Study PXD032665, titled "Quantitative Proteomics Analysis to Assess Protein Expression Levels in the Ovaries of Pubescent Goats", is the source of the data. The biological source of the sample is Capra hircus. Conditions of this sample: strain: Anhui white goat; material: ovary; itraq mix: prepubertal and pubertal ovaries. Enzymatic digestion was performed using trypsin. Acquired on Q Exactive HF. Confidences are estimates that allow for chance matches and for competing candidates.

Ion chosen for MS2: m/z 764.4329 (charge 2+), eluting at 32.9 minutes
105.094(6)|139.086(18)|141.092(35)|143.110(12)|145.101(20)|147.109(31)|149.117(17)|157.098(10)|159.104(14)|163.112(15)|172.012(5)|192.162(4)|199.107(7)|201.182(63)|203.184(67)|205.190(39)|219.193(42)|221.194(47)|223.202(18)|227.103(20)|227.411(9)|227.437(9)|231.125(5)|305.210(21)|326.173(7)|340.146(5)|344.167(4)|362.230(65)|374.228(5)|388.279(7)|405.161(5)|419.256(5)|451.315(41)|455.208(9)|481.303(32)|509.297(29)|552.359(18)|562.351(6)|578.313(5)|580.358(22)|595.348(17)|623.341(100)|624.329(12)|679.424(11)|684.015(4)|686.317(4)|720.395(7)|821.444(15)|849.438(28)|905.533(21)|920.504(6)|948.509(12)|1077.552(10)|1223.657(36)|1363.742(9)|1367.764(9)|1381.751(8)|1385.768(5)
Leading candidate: [+304.2054]-GFNPEVEK[+304.2054]
Assignment confidence: 0.99
Formula: C55[13C]14H110N16[15N]2O20 | Mass error: -2.7 ppm | Measured neutral mass: 1526.851 Da | Residues whose order the peaks leave open: none
Peak labels: y1 451.315, y2 580.358, y3 679.424, y5 905.533, b1 362.230, b2 509.297, b3 623.341, b4 720.395, b5 849.438, b6 948.509, b7 1077.552, y2-H2O 562.351, a2 481.303, a3 595.348, a5 821.444, a6 920.504, int PEVE 455.208, cleaved tag 305.210